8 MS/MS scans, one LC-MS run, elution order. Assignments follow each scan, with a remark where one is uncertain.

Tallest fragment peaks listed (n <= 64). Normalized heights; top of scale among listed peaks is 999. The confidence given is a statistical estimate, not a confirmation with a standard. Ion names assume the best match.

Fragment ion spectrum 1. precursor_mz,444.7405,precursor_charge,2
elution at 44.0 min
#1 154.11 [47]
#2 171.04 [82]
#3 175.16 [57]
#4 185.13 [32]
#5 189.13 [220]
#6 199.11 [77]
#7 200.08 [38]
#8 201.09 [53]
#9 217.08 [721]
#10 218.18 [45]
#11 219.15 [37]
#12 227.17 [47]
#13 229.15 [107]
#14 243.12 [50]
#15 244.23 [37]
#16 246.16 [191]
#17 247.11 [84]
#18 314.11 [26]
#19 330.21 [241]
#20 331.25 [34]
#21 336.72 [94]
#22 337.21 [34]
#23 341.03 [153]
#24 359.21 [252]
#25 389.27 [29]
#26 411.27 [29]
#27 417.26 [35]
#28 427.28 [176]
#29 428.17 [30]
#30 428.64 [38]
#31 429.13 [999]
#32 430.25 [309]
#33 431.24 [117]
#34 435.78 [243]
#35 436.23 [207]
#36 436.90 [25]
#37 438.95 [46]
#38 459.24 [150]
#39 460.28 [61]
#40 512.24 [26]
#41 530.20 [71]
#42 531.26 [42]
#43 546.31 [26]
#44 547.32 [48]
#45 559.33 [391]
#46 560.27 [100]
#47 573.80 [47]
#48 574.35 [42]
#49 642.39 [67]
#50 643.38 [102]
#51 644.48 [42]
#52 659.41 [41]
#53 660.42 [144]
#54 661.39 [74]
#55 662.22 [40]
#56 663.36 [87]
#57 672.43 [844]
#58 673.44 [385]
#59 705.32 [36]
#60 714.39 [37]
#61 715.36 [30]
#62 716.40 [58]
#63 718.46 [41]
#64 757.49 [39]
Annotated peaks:
175.16	y1
246.16	y2
359.21	y3
430.25	y4
559.33	y5
672.43	y6
336.72	y6(2+)
217.08	b2
330.21	b3
459.24	b4
530.20	b5
643.38	b6
714.39	b7
229.15	y2-NH3
199.11	b2-H2O
512.24	b5-H2O
189.13	a2
435.78	precursor-H2O(2+)
431.24	y4 isotope
460.28	b4 isotope
560.27	y5 isotope
644.48	b6 isotope
673.44	y6 isotope
Match: SELEAIAR (confidence 99%)

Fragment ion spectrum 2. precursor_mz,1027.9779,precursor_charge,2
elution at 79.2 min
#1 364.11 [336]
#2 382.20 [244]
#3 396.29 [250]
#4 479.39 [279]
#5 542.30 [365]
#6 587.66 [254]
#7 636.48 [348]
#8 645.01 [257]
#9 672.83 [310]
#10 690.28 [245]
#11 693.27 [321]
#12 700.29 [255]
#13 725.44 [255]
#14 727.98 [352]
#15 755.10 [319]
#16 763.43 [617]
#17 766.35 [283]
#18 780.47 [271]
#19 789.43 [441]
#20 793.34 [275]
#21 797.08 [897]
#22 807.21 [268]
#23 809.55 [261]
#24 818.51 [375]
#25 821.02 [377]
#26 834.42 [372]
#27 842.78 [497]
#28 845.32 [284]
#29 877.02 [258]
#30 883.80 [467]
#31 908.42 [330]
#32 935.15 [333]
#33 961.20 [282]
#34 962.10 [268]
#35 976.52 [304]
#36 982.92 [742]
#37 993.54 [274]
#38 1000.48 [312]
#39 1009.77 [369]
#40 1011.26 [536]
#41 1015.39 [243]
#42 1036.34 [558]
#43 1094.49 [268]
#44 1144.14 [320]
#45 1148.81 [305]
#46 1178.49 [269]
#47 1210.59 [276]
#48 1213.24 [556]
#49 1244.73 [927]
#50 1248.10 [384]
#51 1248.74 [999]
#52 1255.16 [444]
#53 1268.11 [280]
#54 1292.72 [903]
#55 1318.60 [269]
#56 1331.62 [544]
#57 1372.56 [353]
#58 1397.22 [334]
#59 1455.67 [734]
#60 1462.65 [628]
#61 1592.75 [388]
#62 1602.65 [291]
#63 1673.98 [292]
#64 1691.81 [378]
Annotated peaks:
364.11	y3
807.21	y8
1148.81	y11
1292.72	y13
1455.67	y14
1592.75	y15
797.08	y15(2+)
763.43	b6
1248.74	b11
1462.65	b13
1691.81	b16
1331.62	b12-H2O
1602.65	b15-H2O
1673.98	b16-H2O
993.54	a9
Match: (fo)-TAVYHYSGNNITLGTAC(cam)GK (confidence 35%)

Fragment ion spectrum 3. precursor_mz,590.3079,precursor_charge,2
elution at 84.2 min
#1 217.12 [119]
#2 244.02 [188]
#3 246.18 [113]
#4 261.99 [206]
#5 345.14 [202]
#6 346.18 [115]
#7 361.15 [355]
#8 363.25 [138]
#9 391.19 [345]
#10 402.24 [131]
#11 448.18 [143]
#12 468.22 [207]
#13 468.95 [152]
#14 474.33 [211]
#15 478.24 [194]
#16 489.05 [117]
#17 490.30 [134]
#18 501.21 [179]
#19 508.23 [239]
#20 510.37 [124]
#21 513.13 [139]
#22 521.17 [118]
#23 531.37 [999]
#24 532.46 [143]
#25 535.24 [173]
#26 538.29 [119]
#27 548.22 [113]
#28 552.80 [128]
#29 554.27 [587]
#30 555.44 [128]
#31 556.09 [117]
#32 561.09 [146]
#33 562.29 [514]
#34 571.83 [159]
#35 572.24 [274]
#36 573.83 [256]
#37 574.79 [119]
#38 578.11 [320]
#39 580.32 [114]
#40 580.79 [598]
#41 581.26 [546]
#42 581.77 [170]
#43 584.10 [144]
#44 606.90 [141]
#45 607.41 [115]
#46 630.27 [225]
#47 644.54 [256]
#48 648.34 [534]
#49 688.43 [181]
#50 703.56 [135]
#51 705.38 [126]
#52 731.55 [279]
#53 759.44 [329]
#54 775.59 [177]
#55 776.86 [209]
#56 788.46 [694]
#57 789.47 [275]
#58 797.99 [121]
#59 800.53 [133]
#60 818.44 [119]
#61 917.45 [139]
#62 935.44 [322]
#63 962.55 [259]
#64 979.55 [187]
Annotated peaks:
261.99	y2
361.15	y3
474.33	y4
531.37	y5
644.54	y6
731.55	y7
788.46	y8
935.44	y9
244.02	b3
391.19	b4
448.18	b5
535.24	b6
648.34	b7
705.38	b8
818.44	b9
917.45	b10
630.27	b7-H2O
363.25	a4
580.79	precursor-H2O(2+)
532.46	y5 isotope
789.47	y8 isotope
Match: GDAFGSLGLVSR selected as M+1 (confidence 99%)

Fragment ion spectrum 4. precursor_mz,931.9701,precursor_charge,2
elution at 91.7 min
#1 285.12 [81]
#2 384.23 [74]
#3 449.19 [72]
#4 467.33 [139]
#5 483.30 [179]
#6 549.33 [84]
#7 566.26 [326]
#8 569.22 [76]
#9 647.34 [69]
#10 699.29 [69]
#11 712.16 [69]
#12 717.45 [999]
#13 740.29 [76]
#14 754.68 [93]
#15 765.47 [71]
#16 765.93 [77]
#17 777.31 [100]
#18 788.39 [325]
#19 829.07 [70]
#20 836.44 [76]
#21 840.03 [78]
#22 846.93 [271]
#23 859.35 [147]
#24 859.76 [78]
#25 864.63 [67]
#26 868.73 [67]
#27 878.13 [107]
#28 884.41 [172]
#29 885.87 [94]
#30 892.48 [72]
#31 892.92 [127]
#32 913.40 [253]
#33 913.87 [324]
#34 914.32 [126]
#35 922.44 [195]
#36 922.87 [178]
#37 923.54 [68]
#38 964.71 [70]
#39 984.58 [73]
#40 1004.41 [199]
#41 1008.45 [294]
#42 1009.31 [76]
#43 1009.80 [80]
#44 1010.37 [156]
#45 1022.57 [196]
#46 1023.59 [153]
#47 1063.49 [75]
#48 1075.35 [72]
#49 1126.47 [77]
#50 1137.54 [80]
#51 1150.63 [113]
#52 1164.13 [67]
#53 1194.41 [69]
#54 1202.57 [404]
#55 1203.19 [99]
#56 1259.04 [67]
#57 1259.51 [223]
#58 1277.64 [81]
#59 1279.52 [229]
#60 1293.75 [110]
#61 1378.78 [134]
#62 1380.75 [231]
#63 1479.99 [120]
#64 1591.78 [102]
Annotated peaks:
483.30	y4
717.45	y6
788.39	y7
859.35	y8
1022.57	y9
1150.63	y10
1279.52	y11
1378.78	y12
1479.99	y13
740.29	y13(2+)
384.23	b3
1004.41	b8
1075.35	b9
1380.75	b12
1591.78	b14
699.29	y6-H2O
467.33	b4-H2O
566.26	b5-H2O
922.87	precursor-H2O(2+)
1023.59	y9 isotope
Match: (fo)-ELLTVEQYAAPHPNPR (confidence 85%)

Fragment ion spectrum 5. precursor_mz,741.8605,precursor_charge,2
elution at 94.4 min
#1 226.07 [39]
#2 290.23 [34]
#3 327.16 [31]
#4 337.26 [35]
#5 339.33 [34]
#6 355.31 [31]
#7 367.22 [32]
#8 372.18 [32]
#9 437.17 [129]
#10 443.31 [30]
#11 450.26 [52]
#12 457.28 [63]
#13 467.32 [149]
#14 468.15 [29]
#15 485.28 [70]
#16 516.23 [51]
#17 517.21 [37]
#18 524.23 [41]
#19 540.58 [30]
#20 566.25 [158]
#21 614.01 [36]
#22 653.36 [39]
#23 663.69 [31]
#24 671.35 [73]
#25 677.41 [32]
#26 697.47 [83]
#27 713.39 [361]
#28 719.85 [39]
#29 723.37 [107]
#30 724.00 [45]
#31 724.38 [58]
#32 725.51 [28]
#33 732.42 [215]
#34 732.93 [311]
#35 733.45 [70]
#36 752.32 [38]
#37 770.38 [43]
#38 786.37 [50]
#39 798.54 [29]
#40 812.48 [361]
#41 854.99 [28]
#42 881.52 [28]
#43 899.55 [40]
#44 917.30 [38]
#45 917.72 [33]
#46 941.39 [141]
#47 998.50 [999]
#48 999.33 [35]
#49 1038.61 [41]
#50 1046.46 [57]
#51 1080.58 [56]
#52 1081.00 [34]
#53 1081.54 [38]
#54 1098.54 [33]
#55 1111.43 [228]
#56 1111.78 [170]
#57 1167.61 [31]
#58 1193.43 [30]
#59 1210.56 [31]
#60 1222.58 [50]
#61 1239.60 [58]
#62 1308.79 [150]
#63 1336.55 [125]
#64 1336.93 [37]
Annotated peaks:
290.23	y2
437.17	y3
566.25	y4
713.39	y5
812.48	y6
941.39	y7
998.50	y8
1111.43	y9
1239.60	y10
372.18	b3
485.28	b4
671.35	b6
770.38	b7
1046.46	b9
1308.79	b11
1222.58	y10-NH3
226.07	b2-H2O
355.31	b3-NH3
467.32	b4-H2O
524.23	b5-H2O
653.36	b6-H2O
752.32	b7-H2O
899.55	b8-H2O
457.28	a4
732.93	precursor-H2O(2+)
999.33	y8 isotope
Match: (fo)-KSQLGEVFEFDR (confidence 85%)

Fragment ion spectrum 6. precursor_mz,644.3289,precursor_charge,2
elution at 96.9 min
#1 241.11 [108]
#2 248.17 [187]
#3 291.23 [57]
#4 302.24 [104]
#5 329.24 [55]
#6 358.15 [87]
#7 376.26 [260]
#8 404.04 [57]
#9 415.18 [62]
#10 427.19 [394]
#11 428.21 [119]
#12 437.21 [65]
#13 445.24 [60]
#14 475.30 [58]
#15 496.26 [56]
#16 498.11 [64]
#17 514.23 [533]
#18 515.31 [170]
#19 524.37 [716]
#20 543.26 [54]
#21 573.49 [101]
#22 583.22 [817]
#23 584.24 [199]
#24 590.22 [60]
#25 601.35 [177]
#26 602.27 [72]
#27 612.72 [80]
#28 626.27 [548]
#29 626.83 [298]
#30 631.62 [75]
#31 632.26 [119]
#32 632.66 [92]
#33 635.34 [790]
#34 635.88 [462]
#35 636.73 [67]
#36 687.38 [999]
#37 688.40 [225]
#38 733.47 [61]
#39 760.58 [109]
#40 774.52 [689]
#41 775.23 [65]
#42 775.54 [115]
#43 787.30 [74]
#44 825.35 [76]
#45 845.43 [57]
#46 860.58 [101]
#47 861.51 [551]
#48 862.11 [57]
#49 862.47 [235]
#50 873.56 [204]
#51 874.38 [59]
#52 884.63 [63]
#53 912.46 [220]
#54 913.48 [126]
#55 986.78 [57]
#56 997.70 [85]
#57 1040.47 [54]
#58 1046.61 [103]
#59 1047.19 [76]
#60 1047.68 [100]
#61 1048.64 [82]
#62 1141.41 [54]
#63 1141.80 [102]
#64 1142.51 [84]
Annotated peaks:
248.17	y2
376.26	y3
475.30	y4
590.22	y5
687.38	y6
774.52	y7
861.51	y8
524.37	y9(2+)
241.11	b2
427.19	b3
514.23	b4
601.35	b5
912.46	b8
1040.47	b9
358.15	y3-H2O
496.26	b4-H2O
583.22	b5-H2O
635.34	precursor-H2O(2+)
428.21	b3 isotope
515.31	b4 isotope
584.24	b5-H2O isotope
602.27	b5 isotope
688.40	y6 isotope
913.48	b8 isotope
Match: (fo)-LVWSSPDVQTK (confidence 90%)

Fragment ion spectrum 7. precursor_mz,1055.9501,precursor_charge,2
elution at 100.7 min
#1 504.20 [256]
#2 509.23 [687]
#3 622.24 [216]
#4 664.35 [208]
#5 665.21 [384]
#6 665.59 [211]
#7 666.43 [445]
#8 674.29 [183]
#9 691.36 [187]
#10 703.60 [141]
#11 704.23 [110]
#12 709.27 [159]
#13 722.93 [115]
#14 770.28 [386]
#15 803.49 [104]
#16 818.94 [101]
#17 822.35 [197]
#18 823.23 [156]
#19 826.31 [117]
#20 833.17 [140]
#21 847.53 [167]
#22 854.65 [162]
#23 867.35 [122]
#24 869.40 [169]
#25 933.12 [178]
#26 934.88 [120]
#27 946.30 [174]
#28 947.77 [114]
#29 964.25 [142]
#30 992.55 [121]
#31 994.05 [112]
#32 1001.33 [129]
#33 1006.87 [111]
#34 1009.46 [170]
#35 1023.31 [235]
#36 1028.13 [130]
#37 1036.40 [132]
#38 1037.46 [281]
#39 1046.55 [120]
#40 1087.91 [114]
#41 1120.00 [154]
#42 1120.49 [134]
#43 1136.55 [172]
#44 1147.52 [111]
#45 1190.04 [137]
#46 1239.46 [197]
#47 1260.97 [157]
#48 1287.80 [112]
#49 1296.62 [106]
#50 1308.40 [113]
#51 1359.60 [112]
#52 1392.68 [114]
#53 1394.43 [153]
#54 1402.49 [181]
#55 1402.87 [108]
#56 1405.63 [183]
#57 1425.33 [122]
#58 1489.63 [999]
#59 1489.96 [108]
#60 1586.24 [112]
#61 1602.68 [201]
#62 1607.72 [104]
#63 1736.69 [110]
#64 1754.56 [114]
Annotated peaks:
504.20	y4
1239.46	y11
1402.49	y12
1489.63	y13
1602.68	y14
934.88	y16(2+)
509.23	b4
622.24	b5
709.27	b6
1147.52	b9
1754.56	b15
1736.69	b15-H2O
Match: C(pyrocam)VHELSYDC(cam)MNGGTFPLK (confidence 75%)

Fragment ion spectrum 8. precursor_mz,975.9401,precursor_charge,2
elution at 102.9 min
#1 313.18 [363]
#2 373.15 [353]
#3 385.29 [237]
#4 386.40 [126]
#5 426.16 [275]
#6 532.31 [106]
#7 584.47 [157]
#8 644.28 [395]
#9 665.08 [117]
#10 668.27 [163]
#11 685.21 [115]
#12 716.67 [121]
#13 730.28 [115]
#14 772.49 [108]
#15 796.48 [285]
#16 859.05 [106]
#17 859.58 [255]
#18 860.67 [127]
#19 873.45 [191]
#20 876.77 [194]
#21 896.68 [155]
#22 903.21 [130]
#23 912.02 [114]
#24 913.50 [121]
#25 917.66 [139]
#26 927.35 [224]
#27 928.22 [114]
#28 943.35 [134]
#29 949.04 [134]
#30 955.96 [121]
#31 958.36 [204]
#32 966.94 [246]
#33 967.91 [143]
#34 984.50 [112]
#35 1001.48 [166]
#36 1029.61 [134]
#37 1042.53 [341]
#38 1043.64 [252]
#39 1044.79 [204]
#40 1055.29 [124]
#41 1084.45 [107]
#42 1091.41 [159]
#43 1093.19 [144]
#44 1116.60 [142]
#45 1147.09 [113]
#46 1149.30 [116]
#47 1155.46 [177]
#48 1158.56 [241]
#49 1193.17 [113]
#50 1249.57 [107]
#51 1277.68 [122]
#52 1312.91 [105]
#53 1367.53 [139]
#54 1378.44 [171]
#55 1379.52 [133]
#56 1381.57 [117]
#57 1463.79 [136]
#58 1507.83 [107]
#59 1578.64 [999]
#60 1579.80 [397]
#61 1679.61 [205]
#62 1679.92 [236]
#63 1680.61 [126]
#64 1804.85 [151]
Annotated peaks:
373.15	y3
644.28	y5
873.45	y7
1001.48	y8
1378.44	y11
876.77	y15(2+)
313.18	b4
426.16	b5
1578.64	b14
1804.85	b16
966.94	precursor-H2O(2+)
1379.52	y11 isotope
1579.80	b14 isotope
Match: (fo)-GLGGIFFDDQNDRDPEK (confidence 90%)

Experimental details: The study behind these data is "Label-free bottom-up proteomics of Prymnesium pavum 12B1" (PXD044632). The sample comes from Prymnesium parvum. Recorded for this sample: strain: 12B1; material: lyophilized cell pellet; extract: tryptic peptides (urea/SDS lysate). The proteins had been digested by trypsin. Instrument used: Orbitrap Fusion. Fragmentation used: CID. Low-resolution MS/MS; allow 0.5 m/z on fragment masses.